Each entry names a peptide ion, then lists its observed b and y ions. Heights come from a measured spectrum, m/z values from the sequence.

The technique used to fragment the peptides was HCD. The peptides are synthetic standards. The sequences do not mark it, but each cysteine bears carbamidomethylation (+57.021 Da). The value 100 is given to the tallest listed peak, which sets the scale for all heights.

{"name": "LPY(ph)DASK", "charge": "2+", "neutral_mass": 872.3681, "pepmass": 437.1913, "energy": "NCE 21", "x": [147.113,211.144,305.182,380.649,569.201,640.238,663.239,727.270,760.291], "relInt": [3,3,5,100,6,1,11,4,36], "assignment": ["y1","b2","y3","y6++","b4","b5","y5","b6","y6"]}

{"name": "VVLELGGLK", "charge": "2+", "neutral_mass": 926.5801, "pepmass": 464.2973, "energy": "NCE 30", "x": [147.113,199.144,260.197,312.228,317.218,365.229,374.240,487.324,616.366,729.451,828.519], "relInt": [5,29,3,1,3,2,11,22,22,100,14], "assignment": ["y1","b2","y2","b3","y3","y7++","y4","y5","y6","y7","y8"]}

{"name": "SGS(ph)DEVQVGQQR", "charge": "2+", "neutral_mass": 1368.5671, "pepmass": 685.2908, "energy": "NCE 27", "x": [145.061,175.119,303.178,312.059,407.730,427.086,431.236,488.258,556.129,587.326,655.197,715.385,783.256,814.453,882.324,943.496,1058.522], "relInt": [2,6,11,3,1,3,8,100,8,55,5,87,6,39,6,11,5], "assignment": ["b2","y1","y2","b3","y7++","b4","y3","y4","b5","y5","b6","y6","b7","y7","b8","y8","y9"]}

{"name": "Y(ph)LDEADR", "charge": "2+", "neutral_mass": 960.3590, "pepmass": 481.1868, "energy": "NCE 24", "x": [175.119,290.146,357.121,359.672,361.183,472.148,490.226,601.191,605.253,718.337], "relInt": [5,6,24,2,16,2,20,2,100,10], "assignment": ["y1","y2","b2","y6++","y3","b3","y4","b4","y5","y6"]}

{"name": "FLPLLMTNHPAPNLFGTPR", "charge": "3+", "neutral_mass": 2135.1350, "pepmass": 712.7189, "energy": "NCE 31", "x": [175.119,261.160,272.172,358.213,430.241,451.248,471.297,535.293,577.309,603.823,690.393,711.368,776.888,780.424,804.436,833.430,889.972,901.489,938.499,972.526,1069.579,1206.638,1320.681], "relInt": [7,20,4,3,9,18,3,9,14,8,7,17,42,3,7,84,33,53,100,9,92,11,6], "assignment": ["y1","b2","y2","b3","y4","y8++","b4","y10++","y5","y11++","y6","y13++","y14++","b14++","y7","y15++","y16++","y8","y17++","y9","y10","y11","y12"]}

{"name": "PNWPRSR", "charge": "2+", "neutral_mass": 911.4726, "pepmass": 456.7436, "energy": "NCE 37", "x": [175.119,212.103,258.156,262.151,351.196,398.182,408.217,515.305,701.384,738.368,815.427], "relInt": [53,100,17,12,29,7,16,32,10,8,13], "assignment": ["y1","b2","y4++","y2","y5++","b3","y6++","y4","y5","b6","y6"]}

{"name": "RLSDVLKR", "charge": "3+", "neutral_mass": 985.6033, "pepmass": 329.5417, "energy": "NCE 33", "x": [175.119,208.653,258.187,270.192,303.214,357.224,416.298,472.251,515.366,571.320,717.425], "relInt": [35,4,3,8,39,10,46,100,5,9,2], "assignment": ["y1","y3++","y4++","b2","y2","b3","y3","b4","y4","b5","y6"]}

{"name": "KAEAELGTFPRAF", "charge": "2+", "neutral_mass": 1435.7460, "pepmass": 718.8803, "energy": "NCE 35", "x": [166.086,200.139,329.182,393.224,400.219,474.245,490.277,529.262,600.822,636.341,637.346,642.346,699.367,738.393,795.415,800.415,908.499,947.483,1037.542,1044.536,1108.579,1237.621,1308.658], "relInt": [2,20,19,3,11,4,36,14,4,2,21,11,2,19,100,2,82,4,45,2,55,47,49], "assignment": ["y1","b2","b3","y3","b4","b9++","y4","b5","b11++","b12++","y5","b6","b7","y6","y7","b8","y8","b9","y9","b10","y10","y11","y12"]}

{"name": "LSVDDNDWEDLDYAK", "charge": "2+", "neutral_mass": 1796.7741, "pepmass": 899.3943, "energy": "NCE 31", "x": [147.113,201.123,218.150,300.192,381.213,415.219,496.240,530.246,609.324,644.289,724.351,759.316,853.394,1039.473,1074.438,1154.500,1189.464,1268.543,1383.570,1417.575,1498.597,1580.639,1597.665,1684.697], "relInt": [36,95,53,3,84,15,79,9,66,4,85,11,87,100,3,51,4,40,44,3,75,2,16,12], "assignment": ["y1","b2","y2","b3","y3","b4","y4","b5","y5","b6","y6","b7","y7","y8","b9","y9","b10","y10","y11","b12","y12","b13","y13","y14"]}